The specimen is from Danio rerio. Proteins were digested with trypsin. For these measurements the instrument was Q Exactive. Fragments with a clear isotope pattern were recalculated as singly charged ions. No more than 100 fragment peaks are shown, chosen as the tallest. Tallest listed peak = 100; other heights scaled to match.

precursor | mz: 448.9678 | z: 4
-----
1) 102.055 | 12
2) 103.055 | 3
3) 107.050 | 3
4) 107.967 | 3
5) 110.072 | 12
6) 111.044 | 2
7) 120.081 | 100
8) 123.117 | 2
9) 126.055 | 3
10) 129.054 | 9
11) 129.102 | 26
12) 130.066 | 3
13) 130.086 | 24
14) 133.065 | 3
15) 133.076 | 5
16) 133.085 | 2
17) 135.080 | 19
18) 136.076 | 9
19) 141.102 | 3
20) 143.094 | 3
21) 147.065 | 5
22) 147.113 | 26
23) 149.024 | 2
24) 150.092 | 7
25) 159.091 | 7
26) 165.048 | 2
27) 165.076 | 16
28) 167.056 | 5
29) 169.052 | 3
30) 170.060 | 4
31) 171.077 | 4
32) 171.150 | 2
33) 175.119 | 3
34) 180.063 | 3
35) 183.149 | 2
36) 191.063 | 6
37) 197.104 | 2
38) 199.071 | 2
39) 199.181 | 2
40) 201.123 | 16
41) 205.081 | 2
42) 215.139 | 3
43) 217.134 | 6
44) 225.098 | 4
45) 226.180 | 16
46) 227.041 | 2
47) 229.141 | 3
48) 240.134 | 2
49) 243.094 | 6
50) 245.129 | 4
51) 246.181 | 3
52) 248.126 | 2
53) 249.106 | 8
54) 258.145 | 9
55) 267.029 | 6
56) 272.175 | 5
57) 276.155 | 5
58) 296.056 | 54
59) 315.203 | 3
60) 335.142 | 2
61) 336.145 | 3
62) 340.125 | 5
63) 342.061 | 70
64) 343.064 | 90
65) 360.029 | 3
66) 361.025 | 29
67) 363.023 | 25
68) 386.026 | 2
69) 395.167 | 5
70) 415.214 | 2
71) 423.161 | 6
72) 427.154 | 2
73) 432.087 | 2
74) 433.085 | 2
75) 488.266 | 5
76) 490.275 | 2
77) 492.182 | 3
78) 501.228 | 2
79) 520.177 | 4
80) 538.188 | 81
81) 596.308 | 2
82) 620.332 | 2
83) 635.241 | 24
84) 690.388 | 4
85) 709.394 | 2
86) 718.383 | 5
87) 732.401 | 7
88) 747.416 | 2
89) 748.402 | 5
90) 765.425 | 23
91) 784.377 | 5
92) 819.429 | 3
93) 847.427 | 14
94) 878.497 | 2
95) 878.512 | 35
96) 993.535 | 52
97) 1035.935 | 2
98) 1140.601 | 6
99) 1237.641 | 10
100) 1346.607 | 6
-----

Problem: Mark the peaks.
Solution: 147.113 y1, 276.155 y2, 765.425 y6, 878.512 y7, 993.535 y8, 1140.601 y9, 129.102 y1-H2O, 130.086 y1-NH3, 258.145 y2-H2O, 130.066 y2-NH3 2+, 690.388 y5-H2O, 747.416 y6-H2O, 748.402 y6-NH3, 488.266 y8-H2O 2+, 199.071 b2-H2O, 423.161 b4-H2O, 538.188 b5-H2O, 635.241 b6-H2O, 102.055 a1, 197.104 internal SH-CO, 217.134 internal PF-CO, 225.098 internal SH, 245.129 internal PF, 340.125 internal SHD, 427.154 internal SSHD, 490.275 internal LGRY, 110.072 imm H, 120.081 imm F, 136.076 imm Y

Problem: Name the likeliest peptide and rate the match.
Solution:
  ESSHDPFDLGRYLEK, probability 0.99

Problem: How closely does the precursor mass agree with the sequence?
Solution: The error is -0.4 ppm relative to the theoretical m/z of 448.9680.

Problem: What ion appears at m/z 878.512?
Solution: Ion: y7. m/z: 878.512. Corresponds to the last 7 residues (LGRYLEK), charge 1+.

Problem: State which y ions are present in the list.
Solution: y1, y2, y6, y7, y8 and y9.

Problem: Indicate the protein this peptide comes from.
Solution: Reticulon (rtn1a, Q4G5V7), residues 201 to 215.